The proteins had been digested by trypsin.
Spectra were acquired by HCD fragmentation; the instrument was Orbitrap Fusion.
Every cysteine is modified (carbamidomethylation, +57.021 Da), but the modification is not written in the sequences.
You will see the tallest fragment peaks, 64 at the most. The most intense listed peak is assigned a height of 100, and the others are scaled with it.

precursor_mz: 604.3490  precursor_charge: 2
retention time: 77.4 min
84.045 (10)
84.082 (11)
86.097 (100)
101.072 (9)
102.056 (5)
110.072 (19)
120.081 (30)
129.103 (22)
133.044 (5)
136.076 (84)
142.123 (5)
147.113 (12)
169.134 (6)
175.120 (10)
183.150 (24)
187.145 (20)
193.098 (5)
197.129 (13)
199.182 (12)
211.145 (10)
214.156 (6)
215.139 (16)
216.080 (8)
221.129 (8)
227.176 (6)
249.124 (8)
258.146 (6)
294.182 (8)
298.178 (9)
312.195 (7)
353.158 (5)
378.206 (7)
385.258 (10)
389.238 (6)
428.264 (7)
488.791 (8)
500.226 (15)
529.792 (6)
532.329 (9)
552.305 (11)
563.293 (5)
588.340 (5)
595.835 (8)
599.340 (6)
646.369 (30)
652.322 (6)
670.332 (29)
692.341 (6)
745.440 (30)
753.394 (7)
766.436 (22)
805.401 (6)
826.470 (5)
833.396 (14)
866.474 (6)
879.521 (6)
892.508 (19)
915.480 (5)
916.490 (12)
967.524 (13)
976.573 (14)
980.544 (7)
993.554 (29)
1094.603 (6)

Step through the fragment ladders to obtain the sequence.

The uncharged mass of the precursor at m/z 604.3490 (2+) is 1206.683 Da.

With water plus a proton (19.018) as the starting point, the y ladder from the C-terminus reads:
y1 175.120: +156.102 = R
y3 385.258: +210.138 = a mass that would fit L/I + P
y4 532.329: +147.071 = F
y5 646.369: +114.040 = N
y6 745.440: +99.071 = V
y7 892.508: +147.068 = F
y8 993.554: +101.046 = T
y9 1094.603: +101.049 = T
Final y -> MH+: 113.09 = L/I

So far the sequence reads LTTFVNF(210.138 Da)R, with masses in place of the unread parts. L stands for leucine or isoleucine, which have the same mass.

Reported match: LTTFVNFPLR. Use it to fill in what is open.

210.138: PL, 210.137 by calculation
Calculated mass 1206.676 Da; observed 1206.683 Da.

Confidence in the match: very high
Peak labels:
y1: 175.120
y3: 385.258
y4: 532.329
y5: 646.369
y6: 745.440
y7: 892.508
y8: 993.554
y9: 1094.603
b2: 215.139
b2-H2O: 197.129
b3-H2O: 298.178
a2: 187.145
p-NH3++: 595.835
immonium L/I: 86.097
immonium F: 120.081
Another precursor seems to contribute: HSQFIGYPITLYLEK (3+, m/z 603.66): y1 147.113, b3 353.158, y3 389.238, b4 500.226, y4 552.305, b6 670.332, y6 766.436, b7 833.396, y7 879.521, y8 976.573